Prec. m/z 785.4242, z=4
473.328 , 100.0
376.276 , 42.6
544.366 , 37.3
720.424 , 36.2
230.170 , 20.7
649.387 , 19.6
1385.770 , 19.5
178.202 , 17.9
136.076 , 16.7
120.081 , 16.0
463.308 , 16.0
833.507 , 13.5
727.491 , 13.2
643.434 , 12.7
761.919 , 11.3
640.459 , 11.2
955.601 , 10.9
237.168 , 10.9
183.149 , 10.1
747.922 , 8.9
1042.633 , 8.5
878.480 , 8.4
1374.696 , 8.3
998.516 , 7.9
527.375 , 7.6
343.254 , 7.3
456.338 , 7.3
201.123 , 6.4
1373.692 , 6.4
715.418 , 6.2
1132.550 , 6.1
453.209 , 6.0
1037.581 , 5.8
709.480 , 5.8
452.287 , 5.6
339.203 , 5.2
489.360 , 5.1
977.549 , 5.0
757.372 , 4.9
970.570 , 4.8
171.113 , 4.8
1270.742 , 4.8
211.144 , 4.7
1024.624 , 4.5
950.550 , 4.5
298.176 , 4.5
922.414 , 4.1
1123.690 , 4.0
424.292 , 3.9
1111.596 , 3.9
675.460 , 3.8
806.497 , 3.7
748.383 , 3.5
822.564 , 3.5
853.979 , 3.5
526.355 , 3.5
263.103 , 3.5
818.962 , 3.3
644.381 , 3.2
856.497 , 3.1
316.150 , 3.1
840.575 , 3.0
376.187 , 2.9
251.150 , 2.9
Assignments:
  376.276 y1 +K[TMT6plex]
  473.328 y2 +P
  237.168 y2^2
  544.366 y3 +A
  643.434 y4 +V
  806.497 y5 +Y
  950.550 y7 +GS
  1037.581 y8 +S
  171.113 b2 +LG
  339.203 b4 +AP
  452.287 b5 +I
  998.516 b11
  1111.596 b12 +L
  1373.692 b14 +FD
  526.355 y3-H2O
  424.292 a5
  183.149 int(PI-CO)
  201.123 int(IS)
  211.144 int(PI)
  263.103 int(FD)
  298.176 int(PIS)
  316.150 int(LSD)
  376.187 int(DLF)
  120.081 Imm-F
  136.076 Imm-Y
  230.170 tag ion
  1374.696 b14+i
Likeliest peptide: LGAPISSGLSDLFDLTSGVGTLSGSYVAPK[TMT6plex]
Confidence in the match: 90%
Mods: a TMT 6/10/11-plex tag on K30
Formula: C138[13C]4H229N32[15N]O46
Calculated mass: 3137.6699 Da
Share of listed intensity explained: 54%
Bond coverage: 13 of 29
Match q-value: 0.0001
From protein: AP-1 complex subunit beta-1 (Ap1b1, O35643)
Organism: Mus musculus
Precursor neutral mass: 3137.668 Da

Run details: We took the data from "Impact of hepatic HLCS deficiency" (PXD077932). Species: Mus musculus. enzyme=trypsin. Which instrument and fragmentation? Orbitrap Fusion Lumos and HCD.